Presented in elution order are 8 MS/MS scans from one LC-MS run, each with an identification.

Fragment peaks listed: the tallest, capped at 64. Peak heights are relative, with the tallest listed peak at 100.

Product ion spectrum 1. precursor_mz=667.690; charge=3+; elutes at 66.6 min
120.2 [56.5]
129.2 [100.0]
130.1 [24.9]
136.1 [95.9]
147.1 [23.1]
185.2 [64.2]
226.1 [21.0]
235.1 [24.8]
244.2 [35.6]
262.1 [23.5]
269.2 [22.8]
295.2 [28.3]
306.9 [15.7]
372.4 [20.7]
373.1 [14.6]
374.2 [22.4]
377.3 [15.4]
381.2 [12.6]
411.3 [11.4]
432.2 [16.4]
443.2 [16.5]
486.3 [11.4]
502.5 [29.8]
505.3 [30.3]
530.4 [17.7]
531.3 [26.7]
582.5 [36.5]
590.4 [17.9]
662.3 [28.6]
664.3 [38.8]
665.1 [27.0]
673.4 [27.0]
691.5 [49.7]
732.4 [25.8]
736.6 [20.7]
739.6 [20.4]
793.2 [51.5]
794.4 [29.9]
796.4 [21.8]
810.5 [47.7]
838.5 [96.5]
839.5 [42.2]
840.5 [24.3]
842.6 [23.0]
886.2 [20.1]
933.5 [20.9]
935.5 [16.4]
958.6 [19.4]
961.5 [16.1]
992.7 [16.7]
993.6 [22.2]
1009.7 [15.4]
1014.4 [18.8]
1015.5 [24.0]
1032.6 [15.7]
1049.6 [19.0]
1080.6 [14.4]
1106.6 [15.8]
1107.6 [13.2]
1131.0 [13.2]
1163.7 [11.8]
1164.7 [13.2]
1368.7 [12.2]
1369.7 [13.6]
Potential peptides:
#1 TRQFGTFPGNYVKPLYL, 99%
Formula: C96H141N23O24
Calculated monoisotopic mass: 2000.0520 Da
Explained intensity: 37%
Taxon: Mus musculus
Observed mass: 2000.048 Da
Residues the ladder does not order: T1-G5, P8-G9, P14-L15, Y16-L17
Explained peaks: imm(F) at 120.2 | imm(Y) at 136.1 | y2 at 295.2 | y4 at 505.3 | y10^2+ at 582.5 | b5 at 590.4 | b6-H2O at 673.4 | b6 at 691.5 | y6 at 732.4 | a7 at 810.5 | b7 at 838.5 | b7 M+1 at 839.5 | b8 or b16^2+ at 935.5 | y8 at 1009.7 | b10 at 1106.6 | b10 M+1 at 1107.6 | y10 at 1163.7 | b12 at 1368.7

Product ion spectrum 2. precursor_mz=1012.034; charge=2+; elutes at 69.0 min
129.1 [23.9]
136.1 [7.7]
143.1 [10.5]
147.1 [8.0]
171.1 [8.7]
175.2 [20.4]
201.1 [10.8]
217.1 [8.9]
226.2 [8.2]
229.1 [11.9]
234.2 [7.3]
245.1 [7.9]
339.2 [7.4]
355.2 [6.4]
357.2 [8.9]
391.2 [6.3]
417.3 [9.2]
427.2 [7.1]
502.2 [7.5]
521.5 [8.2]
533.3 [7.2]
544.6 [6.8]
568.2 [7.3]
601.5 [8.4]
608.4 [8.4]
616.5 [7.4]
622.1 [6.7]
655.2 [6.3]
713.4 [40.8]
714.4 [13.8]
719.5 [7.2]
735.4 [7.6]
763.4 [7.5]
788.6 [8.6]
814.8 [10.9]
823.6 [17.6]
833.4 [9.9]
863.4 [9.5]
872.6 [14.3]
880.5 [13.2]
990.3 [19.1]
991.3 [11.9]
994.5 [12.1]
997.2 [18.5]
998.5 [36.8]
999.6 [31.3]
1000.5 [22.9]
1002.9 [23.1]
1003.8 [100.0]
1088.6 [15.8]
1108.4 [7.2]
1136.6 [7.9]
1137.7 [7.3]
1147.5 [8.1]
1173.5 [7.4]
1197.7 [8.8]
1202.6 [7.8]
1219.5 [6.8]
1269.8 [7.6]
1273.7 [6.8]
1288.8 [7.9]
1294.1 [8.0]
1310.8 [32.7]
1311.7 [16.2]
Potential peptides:
#1 RLSPGSDIYVTVSSMALAR, 90%
Formula: C87H147N25O28S
Calculated monoisotopic mass: 2022.0568 Da
Explained intensity: 29%
Taxon: Mus musculus
Observed mass: 2022.053 Da
Residues the ladder does not order: R1-S3, P4-D7, Y9-V10, T11-V12, S13-A18
Explained peaks: a1 at 129.1 | imm(Y) at 136.1 | y1 at 175.2 | y2-NH3 at 229.1 | b3-H2O at 339.2 | b3 at 357.2 | b7 at 713.4 | b7 M+1 at 714.4 | y7 at 735.4 | precursor-H2O^2+ at 1002.9 | b10 at 1088.6 | y11 at 1197.7 | b12 at 1288.8 | y12 at 1310.8 | y12 M+1 at 1311.7

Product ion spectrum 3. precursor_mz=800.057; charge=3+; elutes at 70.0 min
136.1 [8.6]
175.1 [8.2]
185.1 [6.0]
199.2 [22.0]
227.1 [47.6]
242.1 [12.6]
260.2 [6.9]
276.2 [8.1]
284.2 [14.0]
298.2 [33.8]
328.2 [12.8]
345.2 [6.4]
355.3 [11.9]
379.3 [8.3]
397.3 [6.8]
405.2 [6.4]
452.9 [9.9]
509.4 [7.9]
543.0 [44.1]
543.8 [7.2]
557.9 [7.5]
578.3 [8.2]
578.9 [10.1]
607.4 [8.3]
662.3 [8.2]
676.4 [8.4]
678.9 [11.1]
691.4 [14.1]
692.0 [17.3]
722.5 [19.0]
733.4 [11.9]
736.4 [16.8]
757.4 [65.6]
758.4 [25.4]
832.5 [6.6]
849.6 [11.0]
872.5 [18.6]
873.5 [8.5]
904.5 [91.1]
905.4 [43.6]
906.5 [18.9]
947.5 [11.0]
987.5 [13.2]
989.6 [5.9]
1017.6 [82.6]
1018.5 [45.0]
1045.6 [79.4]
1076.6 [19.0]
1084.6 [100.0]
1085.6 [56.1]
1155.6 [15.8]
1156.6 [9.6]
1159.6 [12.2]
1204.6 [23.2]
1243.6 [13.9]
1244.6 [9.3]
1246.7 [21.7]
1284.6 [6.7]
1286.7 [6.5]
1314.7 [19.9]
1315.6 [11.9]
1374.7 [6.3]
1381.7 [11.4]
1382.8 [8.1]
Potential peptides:
#1 SRSELCLDLPEAPDDPAALETR, 99%
Formula: C100H164N28O38S
Calculated monoisotopic mass: 2397.1482 Da
Explained intensity: 61%
Taxon: Mus musculus
Observed mass: 2397.149 Da
Residues the ladder does not order: S1-C6, L7-D8, P16-L19
Explained peaks: y1 at 175.1 | b2-NH3 at 227.1 | y2 at 276.2 | y7^2+ at 379.3 | y3 at 405.2 | b8^2+ at 452.9 | b9^2+ at 509.4 | y10^2+ at 543.0 | b10^2+ at 557.9 | y11^2+ at 578.3 | b6 at 676.4 | y13^2+ at 691.4 | y7 at 757.4 | y7 M+1 at 758.4 | y8 at 872.5 | y8 M+1 at 873.5 | b8 at 904.5 | y9 at 987.5 | a9 at 989.6 | b9 at 1017.6 | b9 M+1 at 1018.5 | y10 at 1084.6 | y10 M+1 at 1085.6 | y11 at 1155.6 | y11 M+1 at 1156.6 | b11 at 1243.6 | b11 M+1 at 1244.6 | y12 at 1284.6 | a12 at 1286.7 | b12 at 1314.7 | b12 M+1 at 1315.6 | y13 at 1381.7 | y13 M+1 at 1382.8

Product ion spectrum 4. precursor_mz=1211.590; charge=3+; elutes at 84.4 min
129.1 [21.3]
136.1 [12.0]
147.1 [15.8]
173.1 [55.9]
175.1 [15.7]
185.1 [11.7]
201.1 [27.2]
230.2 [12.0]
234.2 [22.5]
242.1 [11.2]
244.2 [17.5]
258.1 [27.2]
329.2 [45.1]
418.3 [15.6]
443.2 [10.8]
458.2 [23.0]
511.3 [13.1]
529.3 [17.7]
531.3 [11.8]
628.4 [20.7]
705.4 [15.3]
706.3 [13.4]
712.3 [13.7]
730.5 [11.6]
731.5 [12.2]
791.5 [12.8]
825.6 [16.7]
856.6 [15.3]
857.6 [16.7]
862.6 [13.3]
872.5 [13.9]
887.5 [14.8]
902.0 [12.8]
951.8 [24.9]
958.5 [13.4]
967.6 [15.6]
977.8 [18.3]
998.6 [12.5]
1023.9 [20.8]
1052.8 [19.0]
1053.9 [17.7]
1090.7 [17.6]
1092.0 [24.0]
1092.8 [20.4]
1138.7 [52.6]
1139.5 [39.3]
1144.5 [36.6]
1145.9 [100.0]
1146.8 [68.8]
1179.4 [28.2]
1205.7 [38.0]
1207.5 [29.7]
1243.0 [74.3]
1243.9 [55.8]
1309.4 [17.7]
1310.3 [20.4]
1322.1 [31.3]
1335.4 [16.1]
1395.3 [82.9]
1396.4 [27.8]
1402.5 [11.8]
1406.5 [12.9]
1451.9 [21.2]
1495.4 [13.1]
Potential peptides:
#1 SLQEANSIFEESLHLEQKGDCAAALALCNEAISK, 90%
Formula: C154H250N42O55S2
Calculated monoisotopic mass: 3631.7498 Da
Explained intensity: 28%
Taxon: Mus musculus
Observed mass: 3631.748 Da
Residues the ladder does not order: S1-L2, A5-S7, E10-A24, L25-E30, A31-I32
Explained peaks: y1-H2O at 129.1 | y1 at 147.1 | a2 at 173.1 | b2 at 201.1 | y2 at 234.2 | b3 at 329.2 | y4 at 418.3 | b4 at 458.2 | b5-H2O at 511.3 | b5 or y5-H2O at 529.3 | y10^2+ at 531.3 | b7-H2O at 712.3 | b7 at 730.5 | precursor-H2O^3+ at 1205.7 | y25^2+ at 1322.1 | y26^2+ at 1395.3

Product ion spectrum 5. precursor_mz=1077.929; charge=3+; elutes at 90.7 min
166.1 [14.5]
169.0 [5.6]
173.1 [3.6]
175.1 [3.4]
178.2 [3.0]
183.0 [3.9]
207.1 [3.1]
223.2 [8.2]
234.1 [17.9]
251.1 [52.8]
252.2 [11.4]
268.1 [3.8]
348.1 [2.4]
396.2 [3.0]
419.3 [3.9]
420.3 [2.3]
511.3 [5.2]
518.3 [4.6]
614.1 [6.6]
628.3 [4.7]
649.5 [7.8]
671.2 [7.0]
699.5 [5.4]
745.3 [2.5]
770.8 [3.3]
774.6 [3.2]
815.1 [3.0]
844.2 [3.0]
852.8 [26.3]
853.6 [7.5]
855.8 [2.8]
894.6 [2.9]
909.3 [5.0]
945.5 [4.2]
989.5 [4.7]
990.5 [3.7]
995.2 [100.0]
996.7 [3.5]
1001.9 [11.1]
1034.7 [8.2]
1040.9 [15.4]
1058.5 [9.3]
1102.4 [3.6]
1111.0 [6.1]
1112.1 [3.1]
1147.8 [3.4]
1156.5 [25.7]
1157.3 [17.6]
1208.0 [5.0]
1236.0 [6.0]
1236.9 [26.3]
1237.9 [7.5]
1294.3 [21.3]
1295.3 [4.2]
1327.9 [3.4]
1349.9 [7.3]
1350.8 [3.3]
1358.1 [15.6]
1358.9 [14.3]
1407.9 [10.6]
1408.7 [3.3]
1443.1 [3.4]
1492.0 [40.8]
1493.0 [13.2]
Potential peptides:
#1 LHPAVQDGCPVLGQLPPLVAPSLLEQEVRR, 99%
Formula: C144H239N41O41S
Calculated monoisotopic mass: 3230.7598 Da
Explained intensity: 33%
Taxon: Mus musculus
Observed mass: 3230.765 Da
Residues the ladder does not order: L1-H2, Q6-G8, P10-V11, G13-L15, P16-A20, P21-V28
Explained peaks: y2^2+ at 166.1 | y1 at 175.1 | a2 at 223.2 | b2-NH3 at 234.1 | b2 at 251.1 | b3 at 348.1 | b4 at 419.3 | b5 at 518.3 | y10^2+ at 614.1 | b6-H2O at 628.3 | y15^2+ at 852.8 | y18^2+ at 1001.9 | y19^2+ at 1058.5 | y21^2+ at 1156.5 | y22^2+ at 1208.0 | y25^2+ at 1358.1

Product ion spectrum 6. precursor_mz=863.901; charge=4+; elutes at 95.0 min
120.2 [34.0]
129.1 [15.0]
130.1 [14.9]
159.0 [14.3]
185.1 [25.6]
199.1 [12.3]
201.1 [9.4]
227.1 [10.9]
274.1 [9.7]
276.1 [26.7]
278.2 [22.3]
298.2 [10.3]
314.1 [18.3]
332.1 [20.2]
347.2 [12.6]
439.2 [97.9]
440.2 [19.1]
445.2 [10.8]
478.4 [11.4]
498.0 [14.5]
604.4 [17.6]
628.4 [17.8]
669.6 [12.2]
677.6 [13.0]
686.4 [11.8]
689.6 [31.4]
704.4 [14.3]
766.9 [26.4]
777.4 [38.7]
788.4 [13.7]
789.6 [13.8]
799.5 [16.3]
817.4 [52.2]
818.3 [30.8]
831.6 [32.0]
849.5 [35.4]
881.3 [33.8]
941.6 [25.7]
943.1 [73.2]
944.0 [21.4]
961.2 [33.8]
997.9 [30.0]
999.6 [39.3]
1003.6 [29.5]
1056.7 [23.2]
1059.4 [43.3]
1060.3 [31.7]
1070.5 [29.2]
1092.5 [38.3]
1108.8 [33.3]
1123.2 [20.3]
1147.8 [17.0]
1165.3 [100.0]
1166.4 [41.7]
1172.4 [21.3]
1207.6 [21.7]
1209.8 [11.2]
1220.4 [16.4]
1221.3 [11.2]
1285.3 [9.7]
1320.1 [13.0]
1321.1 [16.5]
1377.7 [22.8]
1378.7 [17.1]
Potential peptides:
#1 THVVRFHECVEETELYCGLCGESIGERNSR, 90%
Formula: C144H226N44O49S3
Calculated monoisotopic mass: 3451.5707 Da
Explained intensity: 23%
Taxon: Mus musculus
Observed mass: 3451.575 Da
Residues the ladder does not order: T1-H7, E8-C9, E12-C17, G18-L19, C20-S23, I24-R30
Explained peaks: imm(F) at 120.2 | b7^2+ at 439.2 | y11^2+ or b15^3+ at 604.4 | b11^2+ at 669.6 | y13^2+ at 689.6 | y7 at 831.6 | b9-NH3 at 1092.5 | y20^2+ at 1123.2 | y21^2+ at 1172.4 | y11 at 1207.6 | y13 at 1377.7 | y13 M+1 at 1378.7

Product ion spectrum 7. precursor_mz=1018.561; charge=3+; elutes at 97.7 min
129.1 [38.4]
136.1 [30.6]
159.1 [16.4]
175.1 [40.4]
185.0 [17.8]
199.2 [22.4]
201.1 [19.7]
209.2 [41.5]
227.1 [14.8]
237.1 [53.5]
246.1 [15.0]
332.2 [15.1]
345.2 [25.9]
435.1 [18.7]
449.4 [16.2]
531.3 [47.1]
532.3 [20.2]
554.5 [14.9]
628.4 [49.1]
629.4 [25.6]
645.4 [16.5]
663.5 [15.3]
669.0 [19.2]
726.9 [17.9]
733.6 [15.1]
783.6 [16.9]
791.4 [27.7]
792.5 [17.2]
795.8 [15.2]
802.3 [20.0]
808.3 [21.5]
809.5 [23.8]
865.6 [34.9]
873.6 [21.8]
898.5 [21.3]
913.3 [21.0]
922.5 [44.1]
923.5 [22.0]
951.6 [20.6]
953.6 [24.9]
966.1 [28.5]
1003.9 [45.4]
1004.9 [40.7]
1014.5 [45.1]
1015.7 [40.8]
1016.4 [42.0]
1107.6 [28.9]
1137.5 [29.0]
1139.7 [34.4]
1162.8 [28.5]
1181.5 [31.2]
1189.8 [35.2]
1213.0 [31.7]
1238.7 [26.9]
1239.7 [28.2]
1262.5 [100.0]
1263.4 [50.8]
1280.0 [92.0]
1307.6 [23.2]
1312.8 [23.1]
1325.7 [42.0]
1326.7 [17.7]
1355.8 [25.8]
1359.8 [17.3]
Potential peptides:
#1 TRTGDVVLAEPADFESLLLSRPVLEGLR, 99%
Formula: C135H225N37O43
Calculated monoisotopic mass: 3052.6557 Da
Explained intensity: 29%
Observed mass: 3052.661 Da
Residues the ladder does not order: T1-D5, V7-A12, S16-L18, S20-R21, P22-E25, G26-L27
Explained peaks: y1 at 175.1 | y3 at 345.2 | b5 at 531.3 | b5 M+1 at 532.3 | b13^2+ at 663.5 | y13^2+ at 726.9 | y7 at 783.6 | y14^2+ at 791.4 | y16^2+ at 922.5 | b19^2+ at 1014.5 | y10 at 1139.7 | y22^2+ at 1213.0 | y23^2+ at 1262.5 | b13-H2O at 1307.6 | b13 at 1325.7 | b13 M+1 at 1326.7

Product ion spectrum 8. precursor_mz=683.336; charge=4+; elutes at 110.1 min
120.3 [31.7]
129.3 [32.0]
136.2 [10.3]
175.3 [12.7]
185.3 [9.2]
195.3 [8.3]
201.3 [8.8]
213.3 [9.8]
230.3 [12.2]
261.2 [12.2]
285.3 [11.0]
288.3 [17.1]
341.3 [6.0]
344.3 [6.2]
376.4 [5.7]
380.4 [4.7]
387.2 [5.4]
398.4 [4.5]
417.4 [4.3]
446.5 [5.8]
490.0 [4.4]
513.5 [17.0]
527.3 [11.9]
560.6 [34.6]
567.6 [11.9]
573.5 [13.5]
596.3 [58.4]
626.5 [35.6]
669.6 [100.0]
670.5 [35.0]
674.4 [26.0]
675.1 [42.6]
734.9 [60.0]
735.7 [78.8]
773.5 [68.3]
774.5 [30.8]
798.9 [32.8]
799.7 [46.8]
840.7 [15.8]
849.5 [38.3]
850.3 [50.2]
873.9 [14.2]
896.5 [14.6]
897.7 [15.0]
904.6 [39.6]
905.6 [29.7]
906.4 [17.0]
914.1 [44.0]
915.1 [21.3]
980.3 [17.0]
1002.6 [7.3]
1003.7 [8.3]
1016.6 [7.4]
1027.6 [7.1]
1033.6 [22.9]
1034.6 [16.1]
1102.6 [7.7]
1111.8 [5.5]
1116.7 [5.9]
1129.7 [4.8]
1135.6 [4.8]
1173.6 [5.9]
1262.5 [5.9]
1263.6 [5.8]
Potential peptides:
#1 HFLDLFMETQMFAGFVQDRELR, 99%
Formula: C124H184N32O34S2
Calculated monoisotopic mass: 2729.3094 Da
Explained intensity: 51%
Taxon: Mus musculus
Observed mass: 2729.315 Da
Residues the ladder does not order: H1-F2, F12-A13, G14-D18
Explained peaks: imm(F) at 120.3 | y1 at 175.3 | b2 at 285.3 | y2 at 288.3 | b3-H2O at 380.4 | b6^2+ at 387.2 | b3 at 398.4 | y3 at 417.4 | b4 at 513.5 | y9^2+ at 560.6 | y4 at 573.5 | b5 at 626.5 | y11^2+ at 669.6 | y12^2+ at 734.9 | b6 at 773.5 | b6 M+1 at 774.5 | y13^2+ at 798.9 | y14-H2O^2+ at 840.7 | y14^2+ at 849.5 | y7-H2O at 897.7 | b7 at 904.6 | y15^2+ at 914.1 | b8-NH3 at 1016.6 | b8 at 1033.6 | b8 M+1 at 1034.6 | b9-H2O at 1116.7 | y10-NH3 at 1173.6

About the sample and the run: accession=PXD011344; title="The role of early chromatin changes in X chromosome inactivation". organism=Mus musculus. The sample: strain: TX1072 female embryonic stem cell line or derived clone; material: embryonic stem cell nuclear extract; extract: anti-FLAG immunoprecipitation, on-bead digest. The proteins were cleaved with trypsin. MS/MS on Orbitrap Fusion, fragmentation by HCD. The fragment scans are low resolution (about ±0.5 m/z).